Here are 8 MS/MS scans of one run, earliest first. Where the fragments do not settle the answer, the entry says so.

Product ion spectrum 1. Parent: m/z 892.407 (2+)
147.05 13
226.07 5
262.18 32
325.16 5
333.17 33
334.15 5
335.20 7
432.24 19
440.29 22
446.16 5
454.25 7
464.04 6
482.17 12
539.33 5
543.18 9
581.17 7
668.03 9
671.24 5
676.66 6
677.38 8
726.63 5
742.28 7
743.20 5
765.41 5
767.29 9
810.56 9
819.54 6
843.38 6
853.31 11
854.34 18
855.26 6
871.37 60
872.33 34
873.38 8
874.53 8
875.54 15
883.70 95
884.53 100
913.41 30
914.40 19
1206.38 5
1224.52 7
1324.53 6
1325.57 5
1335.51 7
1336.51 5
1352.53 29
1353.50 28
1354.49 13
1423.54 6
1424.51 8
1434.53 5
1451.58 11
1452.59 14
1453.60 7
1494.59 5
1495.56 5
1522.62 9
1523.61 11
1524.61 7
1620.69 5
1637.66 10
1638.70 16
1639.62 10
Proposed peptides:
1. QREEQAEPD(-h2o)GTEVADK	55%
2. QREEQAEPDGT(-h2o)EVADK	25%
3. QREEQAEPDGTE(-h2o)VADK	5%
Matched peaks for the first candidate:
147.05 13 y1+
226.07 5 n/a
262.18 32 y2+
325.16 5 n/a
333.17 33 y3+
334.15 5 n/a
335.20 7 n/a
432.24 19 y4+
440.29 22 n/a
446.16 5 n/a
454.25 7 n/a
464.04 6 n/a
482.17 12 n/a
539.33 5 n/a
543.18 9 b4+
581.17 7 n/a
668.03 9 n/a
671.24 5 b5+
676.66 6 n/a
677.38 8 n/a
726.63 5 n/a
742.28 7 b6+
743.20 5 n/a
765.41 5 n/a
767.29 9 n/a
810.56 9 n/a
819.54 6 n/a
843.38 6 a7+
853.31 11 b7-H2O+
854.34 18 b7-NH3+
855.26 6 b7-NH3+ iso1
871.37 60 b7+
872.33 34 b7+ iso1
873.38 8 n/a
874.53 8 n/a
875.54 15 n/a
883.70 95 precursor-H2O++
884.53 100 n/a
913.41 30 y9+
914.40 19 y9+ iso1
1206.38 5 b11-NH3+
1224.52 7 y12-NH3+
1324.53 6 a12+
1325.57 5 n/a
1335.51 7 b12-NH3+
1336.51 5 b12-NH3+ iso1
1352.53 29 b12+
1353.50 28 b12+ iso1
1354.49 13 n/a
1423.54 6 a13+
1424.51 8 n/a
1434.53 5 b13-NH3+
1451.58 11 b13+
1452.59 14 n/a
1453.60 7 n/a
1494.59 5 a14+
1495.56 5 n/a
1522.62 9 b14+
1523.61 11 n/a
1524.61 7 n/a
1620.69 5 b15-NH3+
1637.66 10 b15+
1638.70 16 y15-NH3+
1639.62 10 y15-NH3+ iso1

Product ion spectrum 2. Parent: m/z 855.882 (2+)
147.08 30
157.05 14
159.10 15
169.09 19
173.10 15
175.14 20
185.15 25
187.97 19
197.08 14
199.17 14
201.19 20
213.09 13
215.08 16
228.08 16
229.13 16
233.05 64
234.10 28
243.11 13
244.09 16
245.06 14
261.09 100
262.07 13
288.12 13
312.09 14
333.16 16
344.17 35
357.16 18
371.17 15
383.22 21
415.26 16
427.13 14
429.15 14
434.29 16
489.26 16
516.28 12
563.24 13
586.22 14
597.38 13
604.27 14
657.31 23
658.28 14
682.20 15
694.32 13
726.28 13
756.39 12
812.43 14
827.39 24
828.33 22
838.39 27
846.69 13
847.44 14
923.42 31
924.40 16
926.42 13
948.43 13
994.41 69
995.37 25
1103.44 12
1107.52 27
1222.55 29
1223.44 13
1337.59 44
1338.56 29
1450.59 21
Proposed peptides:
1. MEIDDLAS(fo)NMETVSK	85%
Molecular formula: C69H115N17O29S2
From protein: Myosin-1 (MYH1, P12882)
Matched peaks:
147.08 30 y1+
157.05 14 n/a
159.10 15 n/a
169.09 19 n/a
173.10 15 n/a
175.14 20 n/a
185.15 25 n/a
187.97 19 n/a
197.08 14 n/a
199.17 14 n/a
201.19 20 n/a
213.09 13 n/a
215.08 16 n/a
228.08 16 n/a
229.13 16 n/a
233.05 64 a2+
234.10 28 y2+
243.11 13 b2-H2O+
244.09 16 n/a
245.06 14 n/a
261.09 100 b2+
262.07 13 n/a
288.12 13 n/a
312.09 14 n/a
333.16 16 y3+
344.17 35 n/a
357.16 18 n/a
371.17 15 n/a
383.22 21 n/a
415.26 16 n/a
427.13 14 n/a
429.15 14 n/a
434.29 16 y4+
489.26 16 b4+
516.28 12 n/a
563.24 13 y5+
586.22 14 b5-H2O+
597.38 13 n/a
604.27 14 b5+
657.31 23 n/a
658.28 14 n/a
682.20 15 n/a
694.32 13 y6+
726.28 13 n/a
756.39 12 n/a
812.43 14 n/a
827.39 24 n/a
828.33 22 n/a
838.39 27 n/a
846.69 13 n/a
847.44 14 n/a
923.42 31 y8+
924.40 16 y8+ iso1
926.42 13 n/a
948.43 13 n/a
994.41 69 y9+
995.37 25 y9+ iso1
1103.44 12 n/a
1107.52 27 y10+
1222.55 29 y11+
1223.44 13 y11+ iso1
1337.59 44 y12+
1338.56 29 y12+ iso1
1450.59 21 y13+

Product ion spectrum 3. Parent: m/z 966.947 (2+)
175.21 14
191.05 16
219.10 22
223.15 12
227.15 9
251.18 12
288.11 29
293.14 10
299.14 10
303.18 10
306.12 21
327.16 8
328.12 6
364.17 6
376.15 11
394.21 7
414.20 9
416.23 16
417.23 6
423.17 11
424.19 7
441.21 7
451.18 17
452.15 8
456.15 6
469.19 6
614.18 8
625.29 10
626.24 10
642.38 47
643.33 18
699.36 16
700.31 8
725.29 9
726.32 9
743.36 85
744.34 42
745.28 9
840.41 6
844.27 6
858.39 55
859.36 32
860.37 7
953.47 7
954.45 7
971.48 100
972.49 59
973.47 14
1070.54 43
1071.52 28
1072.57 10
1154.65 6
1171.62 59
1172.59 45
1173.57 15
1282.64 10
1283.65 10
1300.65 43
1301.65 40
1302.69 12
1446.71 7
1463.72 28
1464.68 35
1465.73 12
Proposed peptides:
1. SMSYYETVLDTPEIQR via the M+1 peak	75%
Matched peaks:
175.21 14 y1+
191.05 16 a2+
219.10 22 b2+
223.15 12 n/a
227.15 9 n/a
251.18 12 n/a
288.11 29 b3-H2O+
293.14 10 n/a
299.14 10 n/a
303.18 10 y2+
306.12 21 b3+
327.16 8 n/a
328.12 6 n/a
364.17 6 n/a
376.15 11 n/a
394.21 7 n/a
414.20 9 n/a
416.23 16 y3+
417.23 6 y3+ iso1
423.17 11 n/a
424.19 7 n/a
441.21 7 a4+
451.18 17 b4-H2O+
452.15 8 n/a
456.15 6 n/a
469.19 6 b4+
614.18 8 b5-H2O+
625.29 10 y5-NH3+
626.24 10 n/a
642.38 47 y5+
643.33 18 y5+ iso1
699.36 16 n/a
700.31 8 n/a
725.29 9 y6-H2O+
726.32 9 y6-NH3+
743.36 85 y6+
744.34 42 y6+ iso1
745.28 9 n/a
840.41 6 y7-H2O+
844.27 6 b7-H2O+
858.39 55 y7+
859.36 32 y7+ iso1
860.37 7 n/a
953.47 7 y8-H2O+
954.45 7 n/a
971.48 100 y8+
972.49 59 y8+ iso1
973.47 14 n/a
1070.54 43 y9+
1071.52 28 y9+ iso1
1072.57 10 n/a
1154.65 6 y10-NH3+
1171.62 59 y10+
1172.59 45 y10+ iso1
1173.57 15 n/a
1282.64 10 y11-H2O+
1283.65 10 n/a
1300.65 43 y11+
1301.65 40 y11+ iso1
1302.69 12 n/a
1446.71 7 y12-NH3+
1463.72 28 y12+
1464.68 35 n/a
1465.73 12 n/a

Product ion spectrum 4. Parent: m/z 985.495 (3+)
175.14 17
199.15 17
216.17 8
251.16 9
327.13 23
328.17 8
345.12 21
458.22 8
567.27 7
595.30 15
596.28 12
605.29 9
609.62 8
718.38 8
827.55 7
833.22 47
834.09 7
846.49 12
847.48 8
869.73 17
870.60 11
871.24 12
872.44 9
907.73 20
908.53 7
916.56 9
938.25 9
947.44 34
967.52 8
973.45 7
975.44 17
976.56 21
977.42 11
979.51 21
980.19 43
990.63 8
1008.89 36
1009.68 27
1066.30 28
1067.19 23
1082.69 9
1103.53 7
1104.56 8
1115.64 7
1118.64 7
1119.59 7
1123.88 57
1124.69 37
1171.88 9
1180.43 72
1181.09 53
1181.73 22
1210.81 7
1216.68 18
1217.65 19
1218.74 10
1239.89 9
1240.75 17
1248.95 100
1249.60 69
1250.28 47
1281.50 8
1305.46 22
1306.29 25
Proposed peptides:
1. DTQIHLDDALRSQEDLKEQLAMVER via the M+1 peak	65%
2. DTQIHLDDALRSQ(deam)EDLKEQLAMVER	15%
Matched peaks for the first candidate:
175.14 17 y1+
199.15 17 b2-H2O+
216.17 8 n/a
251.16 9 n/a
327.13 23 b3-H2O+
328.17 8 n/a
345.12 21 b3+
458.22 8 b4+
567.27 7 a5+
595.30 15 b5+
596.28 12 n/a
605.29 9 y5+
609.62 8 n/a
718.38 8 y6+
827.55 7 n/a
833.22 47 y21+++
834.09 7 n/a
846.49 12 y7+
847.48 8 y7+ iso1
869.73 17 b15++
870.60 11 n/a
871.24 12 n/a
872.44 9 n/a
907.73 20 n/a
908.53 7 n/a
916.56 9 y15++
938.25 9 b8+
947.44 34 n/a
967.52 8 n/a
973.45 7 y16++
975.44 17 y8+
976.56 21 n/a
977.42 11 n/a
979.51 21 precursor-H2O+++
980.19 43 n/a
990.63 8 n/a
1008.89 36 y17++
1009.68 27 n/a
1066.30 28 y18++
1067.19 23 n/a
1082.69 9 n/a
1103.53 7 y9+
1104.56 8 b10-H2O+
1115.64 7 n/a
1118.64 7 b19++
1119.59 7 n/a
1123.88 57 y19++
1124.69 37 n/a
1171.88 9 n/a
1180.43 72 y20++
1181.09 53 n/a
1181.73 22 n/a
1210.81 7 b21++
1216.68 18 y10+
1217.65 19 n/a
1218.74 10 n/a
1239.89 9 n/a
1240.75 17 n/a
1248.95 100 y21++
1249.60 69 n/a
1250.28 47 n/a
1281.50 8 n/a
1305.46 22 y22++
1306.29 25 n/a

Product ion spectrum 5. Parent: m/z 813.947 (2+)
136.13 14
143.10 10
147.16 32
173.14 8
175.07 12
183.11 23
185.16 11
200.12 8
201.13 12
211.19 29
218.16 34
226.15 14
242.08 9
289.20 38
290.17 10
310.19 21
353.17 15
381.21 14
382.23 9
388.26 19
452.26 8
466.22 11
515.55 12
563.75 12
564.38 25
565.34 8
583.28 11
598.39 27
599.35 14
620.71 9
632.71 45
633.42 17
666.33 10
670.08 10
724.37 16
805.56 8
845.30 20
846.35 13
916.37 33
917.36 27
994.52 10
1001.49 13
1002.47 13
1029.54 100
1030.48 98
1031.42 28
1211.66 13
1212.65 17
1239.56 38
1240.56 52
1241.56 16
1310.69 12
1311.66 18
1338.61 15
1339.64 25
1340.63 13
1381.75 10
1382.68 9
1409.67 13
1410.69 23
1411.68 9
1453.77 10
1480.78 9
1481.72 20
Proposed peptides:
1. (fo)-GYDLRPDAIPIVAAK	60%
Matched peaks:
136.13 14 imm Y
143.10 10 n/a
147.16 32 y1+
173.14 8 n/a
175.07 12 n/a
183.11 23 n/a
185.16 11 n/a
200.12 8 y2-H2O+
201.13 12 y2-NH3+
211.19 29 n/a
218.16 34 y2+
226.15 14 n/a
242.08 9 n/a
289.20 38 y3+
290.17 10 n/a
310.19 21 n/a
353.17 15 n/a
381.21 14 n/a
382.23 9 n/a
388.26 19 y4+
452.26 8 n/a
466.22 11 n/a
515.55 12 n/a
563.75 12 b10++
564.38 25 n/a
565.34 8 n/a
583.28 11 n/a
598.39 27 y6+
599.35 14 n/a
620.71 9 n/a
632.71 45 y12++
633.42 17 b5+
666.33 10 n/a
670.08 10 b12++
724.37 16 n/a
805.56 8 n/a
845.30 20 b7+
846.35 13 b7+ iso1
916.37 33 b8+
917.36 27 n/a
994.52 10 y10+
1001.49 13 a9+
1002.47 13 n/a
1029.54 100 b9+
1030.48 98 n/a
1031.42 28 n/a
1211.66 13 a11+
1212.65 17 n/a
1239.56 38 b11+
1240.56 52 n/a
1241.56 16 n/a
1310.69 12 a12+
1311.66 18 n/a
1338.61 15 b12+
1339.64 25 n/a
1340.63 13 n/a
1381.75 10 a13+
1382.68 9 n/a
1409.67 13 b13+
1410.69 23 n/a
1411.68 9 n/a
1453.77 10 n/a
1480.78 9 b14+
1481.72 20 n/a

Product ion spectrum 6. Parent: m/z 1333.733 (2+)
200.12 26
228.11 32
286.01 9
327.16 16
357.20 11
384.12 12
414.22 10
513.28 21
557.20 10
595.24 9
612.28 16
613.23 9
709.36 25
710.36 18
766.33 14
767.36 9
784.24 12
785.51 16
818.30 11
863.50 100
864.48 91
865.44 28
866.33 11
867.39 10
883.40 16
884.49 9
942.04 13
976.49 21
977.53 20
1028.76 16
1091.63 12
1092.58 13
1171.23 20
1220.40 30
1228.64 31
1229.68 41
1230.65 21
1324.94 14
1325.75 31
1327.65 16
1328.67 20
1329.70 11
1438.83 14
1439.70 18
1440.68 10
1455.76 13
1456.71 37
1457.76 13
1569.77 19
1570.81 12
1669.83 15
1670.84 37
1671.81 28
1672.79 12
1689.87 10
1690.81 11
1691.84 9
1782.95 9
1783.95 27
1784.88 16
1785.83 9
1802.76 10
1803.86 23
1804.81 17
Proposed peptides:
1. NIVGEVGDVITIQVHDIPGPPTGPIK via the M+1 peak	30%
2. NIVGEVGDVITIQ(deam)VHDIPGPPTGPIK	10%
Matched peaks for the first candidate:
200.12 26 a2+
228.11 32 b2+
286.01 9 n/a
327.16 16 b3+
357.20 11 y3+
384.12 12 b4+
414.22 10 y4+
513.28 21 b5+
557.20 10 n/a
595.24 9 b6-NH3+
612.28 16 b6+ or y6+
613.23 9 n/a
709.36 25 y7+
710.36 18 n/a
766.33 14 b8-H2O+ or y8+
767.36 9 n/a
784.24 12 b8+
785.51 16 n/a
818.30 11 n/a
863.50 100 y9+
864.48 91 n/a
865.44 28 n/a
866.33 11 n/a
867.39 10 n/a
883.40 16 b9+
884.49 9 b9+ iso1
942.04 13 n/a
976.49 21 y10+
977.53 20 n/a
1028.76 16 n/a
1091.63 12 y11+
1092.58 13 n/a
1171.23 20 n/a
1220.40 30 n/a
1228.64 31 y12+
1229.68 41 n/a
1230.65 21 n/a
1324.94 14 n/a
1325.75 31 n/a
1327.65 16 y13+
1328.67 20 n/a
1329.70 11 n/a
1438.83 14 n/a
1439.70 18 n/a
1440.68 10 n/a
1455.76 13 y14+
1456.71 37 n/a
1457.76 13 n/a
1569.77 19 n/a
1570.81 12 n/a
1669.83 15 y16+
1670.84 37 n/a
1671.81 28 n/a
1672.79 12 n/a
1689.87 10 b16+
1690.81 11 b16+ iso1
1691.84 9 n/a
1782.95 9 y17+
1783.95 27 n/a
1784.88 16 n/a
1785.83 9 n/a
1802.76 10 n/a
1803.86 23 n/a
1804.81 17 n/a

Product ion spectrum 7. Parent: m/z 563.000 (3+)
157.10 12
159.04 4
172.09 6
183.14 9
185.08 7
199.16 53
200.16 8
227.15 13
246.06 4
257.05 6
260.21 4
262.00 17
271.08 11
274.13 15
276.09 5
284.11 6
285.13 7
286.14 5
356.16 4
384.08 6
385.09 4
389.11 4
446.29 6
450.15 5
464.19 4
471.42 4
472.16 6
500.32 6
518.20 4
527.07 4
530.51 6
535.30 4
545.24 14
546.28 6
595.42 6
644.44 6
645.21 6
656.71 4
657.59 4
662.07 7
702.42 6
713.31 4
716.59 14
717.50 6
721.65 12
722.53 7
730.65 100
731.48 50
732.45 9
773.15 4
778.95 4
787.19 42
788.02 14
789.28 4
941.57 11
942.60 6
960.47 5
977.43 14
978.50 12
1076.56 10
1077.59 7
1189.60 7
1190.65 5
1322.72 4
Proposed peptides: none found

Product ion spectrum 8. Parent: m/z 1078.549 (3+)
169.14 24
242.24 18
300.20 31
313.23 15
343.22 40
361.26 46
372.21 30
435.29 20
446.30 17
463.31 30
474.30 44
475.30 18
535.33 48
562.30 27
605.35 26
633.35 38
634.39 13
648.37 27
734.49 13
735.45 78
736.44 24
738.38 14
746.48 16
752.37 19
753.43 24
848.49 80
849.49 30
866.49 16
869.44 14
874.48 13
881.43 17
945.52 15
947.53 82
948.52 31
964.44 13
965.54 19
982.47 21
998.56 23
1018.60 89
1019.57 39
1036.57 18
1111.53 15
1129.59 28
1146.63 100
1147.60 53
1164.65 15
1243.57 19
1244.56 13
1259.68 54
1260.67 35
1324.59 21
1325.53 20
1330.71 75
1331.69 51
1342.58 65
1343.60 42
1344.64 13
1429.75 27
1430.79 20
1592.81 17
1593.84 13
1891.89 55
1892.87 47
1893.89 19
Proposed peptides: unidentified

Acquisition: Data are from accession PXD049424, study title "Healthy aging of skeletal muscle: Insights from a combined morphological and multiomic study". Biological source: Homo sapiens. Label-free proteomic profiling of healthy human skeletal muscle biopsies from two groups, to describe molecular differences in muscle under physiological conditions. The proteomes of the two groups were compared as part of a combined morphological, transcriptomic and proteomic study. Recorded for this sample: material: skeletal muscle biopsy; clinical group: healthy (no neuromuscular disorder); extract: whole tissue protein lysate, tryptic digest. The proteins were cleaved with trypsin. Tandem mass spectra were obtained on Orbitrap Fusion Lumos by means of HCD fragmentation. Expect fragment mass errors of up to 0.5 m/z.